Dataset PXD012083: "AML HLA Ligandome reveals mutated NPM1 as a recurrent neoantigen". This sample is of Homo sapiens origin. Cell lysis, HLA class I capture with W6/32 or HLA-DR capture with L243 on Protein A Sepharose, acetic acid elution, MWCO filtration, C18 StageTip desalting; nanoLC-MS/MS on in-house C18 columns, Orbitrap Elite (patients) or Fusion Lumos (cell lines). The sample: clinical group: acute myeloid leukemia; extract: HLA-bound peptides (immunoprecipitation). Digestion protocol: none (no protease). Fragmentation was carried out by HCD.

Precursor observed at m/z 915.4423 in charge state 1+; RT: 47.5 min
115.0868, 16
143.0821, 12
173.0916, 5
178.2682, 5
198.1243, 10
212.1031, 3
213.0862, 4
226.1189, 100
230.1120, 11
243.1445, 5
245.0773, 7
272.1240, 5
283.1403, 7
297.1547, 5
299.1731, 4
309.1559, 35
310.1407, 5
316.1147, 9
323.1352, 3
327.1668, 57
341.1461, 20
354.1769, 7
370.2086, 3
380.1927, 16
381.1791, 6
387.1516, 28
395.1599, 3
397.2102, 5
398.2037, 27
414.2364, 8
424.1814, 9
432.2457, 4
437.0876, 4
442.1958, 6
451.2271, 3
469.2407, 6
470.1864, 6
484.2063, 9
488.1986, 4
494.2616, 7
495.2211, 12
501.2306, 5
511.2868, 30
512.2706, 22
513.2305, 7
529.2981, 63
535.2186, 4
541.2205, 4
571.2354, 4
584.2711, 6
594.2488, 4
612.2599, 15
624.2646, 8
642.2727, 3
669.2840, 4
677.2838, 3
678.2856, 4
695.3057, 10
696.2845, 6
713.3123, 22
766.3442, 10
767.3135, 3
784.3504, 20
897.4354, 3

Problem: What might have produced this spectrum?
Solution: EEGAPSAAAL, confident

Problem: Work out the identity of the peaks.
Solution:
mz,ion
212.1031,int SAA-H2O
226.1189,int GAP
230.1120,int SAA
316.1147,b3
327.1668,int APSA
387.1516,b4
398.2037,int PSAAA
414.2364,y5-H2O
432.2457,y5
484.2063,b5
511.2868,y6-H2O
529.2981,y6
571.2354,b6
624.2646,b7-H2O
642.2727,b7
695.3057,b8-H2O
713.3123,b8
766.3442,b9-H2O
784.3504,b9
897.4354,p-H2O